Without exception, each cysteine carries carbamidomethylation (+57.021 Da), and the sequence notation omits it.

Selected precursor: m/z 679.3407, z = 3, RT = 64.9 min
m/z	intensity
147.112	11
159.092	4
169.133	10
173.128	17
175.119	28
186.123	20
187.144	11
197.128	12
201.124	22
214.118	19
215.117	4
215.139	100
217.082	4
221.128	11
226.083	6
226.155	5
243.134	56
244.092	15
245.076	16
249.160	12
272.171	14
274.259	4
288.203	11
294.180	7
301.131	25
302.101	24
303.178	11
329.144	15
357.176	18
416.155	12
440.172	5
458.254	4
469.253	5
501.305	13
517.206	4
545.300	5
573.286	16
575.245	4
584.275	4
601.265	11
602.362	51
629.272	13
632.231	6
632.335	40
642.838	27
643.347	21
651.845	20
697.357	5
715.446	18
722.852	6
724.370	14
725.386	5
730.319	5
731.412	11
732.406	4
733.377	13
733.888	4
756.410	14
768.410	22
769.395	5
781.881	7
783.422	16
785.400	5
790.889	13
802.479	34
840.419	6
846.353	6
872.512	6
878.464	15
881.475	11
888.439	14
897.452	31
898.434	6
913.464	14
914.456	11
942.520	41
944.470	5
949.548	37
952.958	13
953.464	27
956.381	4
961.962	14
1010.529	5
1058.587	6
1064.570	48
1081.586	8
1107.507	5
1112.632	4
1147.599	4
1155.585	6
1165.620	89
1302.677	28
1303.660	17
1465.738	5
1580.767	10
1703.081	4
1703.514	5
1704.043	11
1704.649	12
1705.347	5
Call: IENVDYHTDFSITNVLR
Reliability: 0.99
Modifications: none
Formula: C90H138N24O30
Bonds covered: 14 of 16
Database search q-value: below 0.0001
Residues the ladder does not order: T13-V15
Explained peaks:
y1	175.119
y2	288.203
y5	602.362
y6	715.446
y7	802.479
y8	949.548
y9	1064.570
y10	1165.620
y11	1302.677
y11^2	651.845
y12	1465.738
y12^2	733.377
y13	1580.767
y13^2	790.889
y14^2	840.419
y15^2	897.452
y16^2	961.962
b2	243.134
b3	357.176
y10-H2O	1147.599
y11-H2O^2	642.838
y12-H2O^2	724.370
y13-H2O^2	781.881
y15-H2O^2	888.439
y16-H2O^2	952.958
y16-NH3^2	953.464
a2	215.139
int SI-CO	173.128
int NV-CO	186.123
int SI	201.124
int NV	214.118
int TD	217.082
int EN-H2O	226.083
int EN	244.092
int YH	301.131
int NVD	329.144
int DYH	416.155
int DYHT	517.206
Probably mixed in: KLEADINELEIALDHANK (3+, m/z 679.36): y1 147.112, y4 469.253, y5 584.275, b8 913.464, y9 1010.529, b10 1155.585

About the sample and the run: Source organism: Drosophila melanogaster. The sample: material: flight muscle. Protease used: trypsin. Note that the data were acquired on Q Exactive HF with HCD fragmentation.